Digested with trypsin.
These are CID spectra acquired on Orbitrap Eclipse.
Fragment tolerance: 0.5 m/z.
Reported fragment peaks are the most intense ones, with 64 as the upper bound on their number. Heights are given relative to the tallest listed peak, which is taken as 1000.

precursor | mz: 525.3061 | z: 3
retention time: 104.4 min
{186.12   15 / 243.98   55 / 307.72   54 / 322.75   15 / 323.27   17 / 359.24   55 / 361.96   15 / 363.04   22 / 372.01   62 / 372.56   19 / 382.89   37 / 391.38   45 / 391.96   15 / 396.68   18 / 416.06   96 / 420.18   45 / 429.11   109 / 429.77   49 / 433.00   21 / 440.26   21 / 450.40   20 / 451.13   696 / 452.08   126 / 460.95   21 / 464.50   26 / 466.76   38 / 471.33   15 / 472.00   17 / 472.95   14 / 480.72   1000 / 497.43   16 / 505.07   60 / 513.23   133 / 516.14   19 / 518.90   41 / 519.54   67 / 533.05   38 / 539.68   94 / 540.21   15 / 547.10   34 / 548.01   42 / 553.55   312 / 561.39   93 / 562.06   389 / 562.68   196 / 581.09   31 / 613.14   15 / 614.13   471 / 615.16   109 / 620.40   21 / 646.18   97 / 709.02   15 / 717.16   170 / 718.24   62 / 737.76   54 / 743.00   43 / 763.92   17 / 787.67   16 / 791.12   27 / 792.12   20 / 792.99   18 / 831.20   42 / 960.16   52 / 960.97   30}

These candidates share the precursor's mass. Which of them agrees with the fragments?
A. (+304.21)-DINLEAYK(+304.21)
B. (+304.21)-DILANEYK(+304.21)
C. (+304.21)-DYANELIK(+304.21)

Option: B; peptide: (+304.21)-DILANEYK(+304.21). Matched ions (b and y): 7 for A, 13 for B and 3 for C.

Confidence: confident
Assigned peaks: b6++ (480.72), y1+ (451.13), y2+ (614.13), b7++ (562.06), b7-H2O++ (553.55), b4+ (717.16), y1+ 13C (452.08), y2+ 13C (615.16), y4++ (429.11), b3+ (646.18), b5++ (416.06), b4+ 13C (718.24), y3++ (372.01), a2+ (505.07), b4++ (359.24), b5+ (831.20), b2+ (533.05), y5++ (464.50)